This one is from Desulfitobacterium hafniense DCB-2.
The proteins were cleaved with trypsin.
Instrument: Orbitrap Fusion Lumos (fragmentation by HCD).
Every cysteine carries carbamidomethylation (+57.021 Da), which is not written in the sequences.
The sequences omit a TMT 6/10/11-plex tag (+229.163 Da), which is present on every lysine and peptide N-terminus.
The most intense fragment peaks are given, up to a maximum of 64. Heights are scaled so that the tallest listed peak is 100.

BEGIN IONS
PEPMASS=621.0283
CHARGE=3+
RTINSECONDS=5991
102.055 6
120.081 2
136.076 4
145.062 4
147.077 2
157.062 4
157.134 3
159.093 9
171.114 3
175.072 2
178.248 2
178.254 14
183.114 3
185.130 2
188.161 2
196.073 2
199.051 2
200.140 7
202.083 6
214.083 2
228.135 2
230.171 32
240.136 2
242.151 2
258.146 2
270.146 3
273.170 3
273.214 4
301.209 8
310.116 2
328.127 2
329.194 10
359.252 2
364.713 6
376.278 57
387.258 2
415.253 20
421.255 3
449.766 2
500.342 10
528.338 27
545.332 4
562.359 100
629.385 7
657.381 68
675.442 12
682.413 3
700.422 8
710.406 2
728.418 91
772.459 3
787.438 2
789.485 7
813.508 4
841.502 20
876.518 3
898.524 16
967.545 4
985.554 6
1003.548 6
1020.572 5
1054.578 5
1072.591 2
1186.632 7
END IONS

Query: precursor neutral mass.
It comes to 1860.063 Da, via (m/z − 1.00728) × 3.

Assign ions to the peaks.
y1 (376.278) | y2 (562.359) | y3 (675.442) | y4 (789.485) | y5 (876.518) | y7 (1020.572) | b1 (301.209) | b2 (415.253) | b3 (528.338) | b4 (657.381) | b5 (728.418) | b6 (841.502) | b7 (898.524) | b8 (985.554) | b9 (1072.591) | b10 (1186.632) | y1-NH3 (359.252) | y2-NH3 (545.332) | y2-NH3++ (273.170) | y4-NH3 (772.459) | y7-NH3 (1003.548) | b5-H2O (710.406) | b8-H2O (967.545) | b9-H2O (1054.578) | a1 (273.214) | a2 (387.258) | a3 (500.342) | a4 (629.385) | a5 (700.422) | a6 (813.508) | internal GS (145.062) | internal SS-CO (147.077) | internal SS-H2O (157.062) | internal AL-CO (157.134) | internal LG (171.114) | internal SS (175.072) | internal AL (185.130) | internal NL-CO (200.140) | internal SN (202.083) | internal NL (228.135) | internal LGS-H2O (240.136) | internal ALG (242.151) | internal LGS (258.146) | imm E (102.055) | imm W (159.093) | cleaved tag (230.171)

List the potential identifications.
ANLEALGSSNIWK
Confidence: near certain, 99%
Other candidates: none

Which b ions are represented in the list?
b1, b2, b3, b4, b5, b6, b7, b8, b9 and b10.